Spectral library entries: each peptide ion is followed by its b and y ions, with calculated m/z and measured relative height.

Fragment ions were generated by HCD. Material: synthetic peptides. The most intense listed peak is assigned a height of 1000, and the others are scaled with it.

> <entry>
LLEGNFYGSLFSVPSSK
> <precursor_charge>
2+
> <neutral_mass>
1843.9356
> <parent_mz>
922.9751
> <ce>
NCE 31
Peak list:
227.175  170 [b2]
234.145  70 [y2]
321.177  50 [y3]
356.218  30 [b3]
418.230  1000 [y4]
517.298  80 [y5]
527.282  20 [b5]
604.330  110 [y6]
674.351  40 [b6]
751.398  100 [y7]
864.483  50 [y8]
951.515  50 [y9]
1008.536  230 [y10]
1171.599  200 [y11]
1318.668  70 [y12]
1432.711  20 [y13]
1489.732  40 [y14]

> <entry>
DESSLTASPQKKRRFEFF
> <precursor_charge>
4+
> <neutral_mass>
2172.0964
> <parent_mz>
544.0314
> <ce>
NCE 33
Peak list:
166.086  370 [y1]
245.077  580 [b2]
313.155  20 [y2]
332.109  50 [b3]
419.141  20 [b4]
461.595  150 [y10+++]
490.605  110 [y11+++]
514.284  50 [y12+++]
515.285  20 [y7++]
547.967  240 [y13+++]
579.333  50 [y8++]
585.662  110 [y14+++]
614.672  70 [y15+++]
633.273  10 [b6]
643.362  40 [y9++]
643.683  130 [y16+++]
691.888  550 [y10++]
735.404  470 [y11++]
770.923  730 [y12++]
821.447  1000 [y13++]
877.989  190 [y14++]
921.505  40 [y15++]

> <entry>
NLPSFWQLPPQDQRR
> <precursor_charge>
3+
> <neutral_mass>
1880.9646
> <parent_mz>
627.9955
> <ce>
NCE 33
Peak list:
175.119  80 [y1]
228.134  90 [b2]
230.143  30 [y3++]
325.187  20 [b3]
400.212  20 [y6++]
448.738  180 [y7++]
459.279  140 [y3]
505.281  100 [y8++]
569.310  110 [y9++]
662.349  240 [y10++]
735.884  190 [y11++]
779.400  280 [y12++]
799.417  20 [y6]
827.926  1000 [y13++]
854.434  20 [b14++]
896.470  70 [y7]

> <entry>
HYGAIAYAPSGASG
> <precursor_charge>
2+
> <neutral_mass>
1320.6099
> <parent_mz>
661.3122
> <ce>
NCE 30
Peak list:
163.071  460 [y2]
234.108  40 [y3]
291.130  30 [y4]
301.130  20 [b2]
378.162  40 [y5]
388.690  20 [b7++]
424.208  80 [b8++]
429.188  30 [b4]
472.735  20 [b9++]
475.215  650 [y6]
516.251  20 [b10++]
542.272  120 [b5]
544.762  90 [b11++]
546.252  130 [y7]
580.280  50 [b12++]
613.309  210 [b6]
776.373  390 [b7]
847.410  1000 [b8]
944.462  10 [b9]
1031.495  40 [b10]
1088.516  100 [b11]
1159.553  120 [b12]

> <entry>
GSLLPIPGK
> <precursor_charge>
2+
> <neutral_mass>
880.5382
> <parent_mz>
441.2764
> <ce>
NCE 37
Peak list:
145.061  20 [b2]
147.113  70 [y1]
204.134  130 [y2]
256.166  20 [y5++]
258.145  70 [b3]
301.187  1000 [y3]
414.271  20 [y4]
511.324  60 [y5]
624.408  20 [y6]

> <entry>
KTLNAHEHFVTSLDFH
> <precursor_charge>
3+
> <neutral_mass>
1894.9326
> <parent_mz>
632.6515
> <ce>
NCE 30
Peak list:
156.077  1000 [y1]
230.150  40 [b2]
303.145  570 [y2]
418.172  100 [y3]
466.241  290 [b8++]
528.314  30 [b5]
531.256  110 [y4]
539.775  290 [b9++]
551.769  80 [y9++]
589.309  160 [b10++]
616.291  40 [y10++]
618.288  100 [y5]
639.833  50 [b11++]
683.349  60 [b12++]
684.820  50 [y11++]
719.336  260 [y6]
720.339  140 [y12++]
777.360  120 [y13++]
794.416  90 [b7]
797.405  440 [b14++]
818.404  230 [y7]
833.902  230 [y14++]
870.939  40 [b15++]
884.426  310 [y15++]
931.474  70 [b8]
965.473  160 [y8]
1102.532  60 [y9]

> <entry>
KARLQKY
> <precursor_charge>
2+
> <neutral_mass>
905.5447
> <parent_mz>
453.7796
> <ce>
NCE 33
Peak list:
182.081  303 [y1]
310.176  236 [y2]
356.240  112 [b3]
363.243  427 [b6++]
469.325  90 [b4]
597.383  1000 [b5]
707.420  90 [y5]
725.478  157 [b6]
778.457  348 [y6]

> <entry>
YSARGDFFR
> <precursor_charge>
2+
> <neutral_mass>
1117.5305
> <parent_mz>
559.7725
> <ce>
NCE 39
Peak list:
175.119  1000 [y1]
251.103  100 [b2]
322.187  20 [y2]
434.725  30 [y7++]
469.256  380 [y3]
478.241  90 [b4]
584.283  30 [y4]
641.304  220 [y5]
650.289  410 [b6]
797.358  160 [b7]
944.426  50 [b8]

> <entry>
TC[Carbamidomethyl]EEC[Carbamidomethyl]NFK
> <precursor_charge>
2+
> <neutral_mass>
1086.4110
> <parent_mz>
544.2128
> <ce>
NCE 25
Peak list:
147.113  90 [y1]
262.086  560 [b2]
294.181  100 [y2]
391.128  90 [b3]
408.224  60 [y3]
493.689  430 [y7++]
520.171  50 [b4]
568.255  140 [y4]
680.201  20 [b5]
697.297  260 [y5]
794.244  20 [b6]
826.340  1000 [y6]
941.313  30 [b7]
986.371  80 [y7]

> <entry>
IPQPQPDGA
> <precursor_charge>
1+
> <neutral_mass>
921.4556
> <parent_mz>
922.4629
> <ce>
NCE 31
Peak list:
211.144  60 [b2]
262.103  20 [y3]
339.203  260 [b3]
359.156  1000 [y4]
436.255  50 [b4]
487.215  40 [y5]
564.314  430 [b5]
584.267  910 [y6]
712.326  50 [y7]
776.394  90 [b7]
809.379  200 [y8]
833.415  20 [b8]

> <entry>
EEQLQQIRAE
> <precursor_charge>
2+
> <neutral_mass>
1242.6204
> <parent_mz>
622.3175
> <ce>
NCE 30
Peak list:
148.060  76 [y1]
219.098  101 [y2]
259.092  152 [b2]
372.704  25 [y6++]
375.199  912 [y3]
387.151  405 [b3]
429.246  25 [y7++]
488.283  557 [y4]
493.275  63 [y8++]
500.235  101 [b4]
616.341  861 [y5]
628.294  38 [b5]
744.400  1000 [y6]
756.352  38 [b6]
857.484  532 [y7]
869.436  25 [b7]
985.543  215 [y8]
1025.537  38 [b8]

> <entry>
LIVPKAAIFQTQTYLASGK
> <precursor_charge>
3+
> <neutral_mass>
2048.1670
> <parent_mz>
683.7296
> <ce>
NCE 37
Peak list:
147.113  160 [y1]
204.134  260 [y2]
227.175  1000 [b2]
291.166  540 [y3]
326.244  70 [b3]
362.203  530 [y4]
475.287  300 [y5]
622.429  40 [b6]
638.351  270 [y6]
693.466  100 [b7]
739.398  410 [y7]
806.550  90 [b8]
862.473  40 [y16++]
867.457  120 [y8]
953.618  30 [b9]
968.505  220 [y9]
1096.563  40 [y10]
1243.632  70 [y11]
1356.716  20 [y12]
1427.753  20 [y13]
1498.790  20 [y14]